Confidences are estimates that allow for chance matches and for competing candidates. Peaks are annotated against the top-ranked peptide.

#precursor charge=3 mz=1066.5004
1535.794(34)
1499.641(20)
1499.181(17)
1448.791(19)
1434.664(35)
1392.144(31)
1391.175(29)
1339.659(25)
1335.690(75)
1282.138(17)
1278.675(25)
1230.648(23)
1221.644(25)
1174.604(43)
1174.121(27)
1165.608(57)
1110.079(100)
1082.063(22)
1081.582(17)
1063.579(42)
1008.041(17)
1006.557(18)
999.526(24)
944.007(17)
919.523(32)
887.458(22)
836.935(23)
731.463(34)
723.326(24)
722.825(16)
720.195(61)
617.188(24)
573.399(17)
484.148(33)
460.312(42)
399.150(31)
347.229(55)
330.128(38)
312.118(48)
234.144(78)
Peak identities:
y2 +SK 234.144
y3 +I 347.229
y4 +L 460.312
y5 +L 573.399
y7 +GT 731.463
y9 +GM 919.523
y10 +S 1006.557
y11 +G 1063.579
y13 +GT 1221.644
y14 +G 1278.675
y15 +G 1335.690
y16 +L 1448.791
y17 +S 1535.794
y18^2 +H 836.935
y19^2 +T 887.458
y20^2 +L 944.007
y21^2 +Q 1008.041
y22^2 +F 1081.582
y23^2 +G 1110.079
y24^2 +Q 1174.121
y25^2 +L 1230.648
y26^2 +C 1282.138
y27^2 +D 1339.659
y28^2 +C 1391.175
y29^2 +S 1434.664
y30^2 +E 1499.181
b3 +EAE 330.128
y21-NH3^2 999.526
y24-NH3^2 1165.608
b3-H2O 312.118
b4-H2O 399.150
b6-H2O 617.188
b7-H2O 720.195
Leading candidate: EAESCDCLQGFQLTHSLGGGTGSGMGTLLISK
P(correct): 50%
Other candidates: EAESCDCLQGFQLTHSLGGGTGSGMGTLLLSK - 50%

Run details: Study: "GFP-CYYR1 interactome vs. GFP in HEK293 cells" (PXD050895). Biological source: Homo sapiens. Recorded for this sample: strain: HEK293; material: cell lysate; extract: GFP-Trap affinity pull-down. Cleavage enzyme: trypsin. These are HCD spectra acquired on Q Exactive HF-X.